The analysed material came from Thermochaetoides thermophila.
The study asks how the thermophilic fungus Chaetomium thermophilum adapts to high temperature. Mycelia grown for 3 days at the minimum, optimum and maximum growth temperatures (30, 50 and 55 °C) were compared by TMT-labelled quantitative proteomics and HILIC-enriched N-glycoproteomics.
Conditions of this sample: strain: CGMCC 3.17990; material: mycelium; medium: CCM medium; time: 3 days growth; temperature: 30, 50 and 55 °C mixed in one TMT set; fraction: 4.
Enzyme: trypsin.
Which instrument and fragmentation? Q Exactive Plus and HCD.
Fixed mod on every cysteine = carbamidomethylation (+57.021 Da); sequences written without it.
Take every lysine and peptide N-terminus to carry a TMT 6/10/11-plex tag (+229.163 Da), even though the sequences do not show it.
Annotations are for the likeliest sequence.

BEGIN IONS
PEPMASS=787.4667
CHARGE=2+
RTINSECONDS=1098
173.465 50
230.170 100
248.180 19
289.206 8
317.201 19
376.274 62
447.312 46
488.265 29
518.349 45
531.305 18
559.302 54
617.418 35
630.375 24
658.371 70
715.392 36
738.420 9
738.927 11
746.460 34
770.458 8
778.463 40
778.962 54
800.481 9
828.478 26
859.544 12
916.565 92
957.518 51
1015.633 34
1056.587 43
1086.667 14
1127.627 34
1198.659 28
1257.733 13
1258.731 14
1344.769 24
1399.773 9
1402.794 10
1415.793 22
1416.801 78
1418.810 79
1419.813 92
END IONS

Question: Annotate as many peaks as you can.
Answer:
y1 +K	376.274
y2 +A	447.312
y3 +A	518.349
y4 +V	617.418
y5 +E	746.460
y6 +L	859.544
y7 +G	916.565
y8 +V	1015.633
y9 +A	1086.667
y11 +GN	1257.733
b1 +S	317.201
b3 +GN	488.265
b4 +A	559.302
b5 +V	658.371
b6 +G	715.392
b7 +L	828.478
b8 +E	957.518
b9 +V	1056.587
b10 +A	1127.627
b11 +A	1198.659
a1	289.206
a4	531.305
a5	630.375
a7	800.481
precursor-H2O 2+	778.463
whole tag	230.170
precursor-H2O 2+ isotope	778.962
y11 isotope	1258.731

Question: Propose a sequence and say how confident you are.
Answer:
1. SGNAVGLEVAAK [confident, 99%]

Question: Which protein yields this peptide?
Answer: Mitochondrial outer membrane protein porin (CTHT_0063120, G0SEB1, Chaetomium thermophilum), residues 213 to 224.

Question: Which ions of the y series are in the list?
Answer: y1, y2, y3, y4, y5, y6, y7, y8, y9 and y11.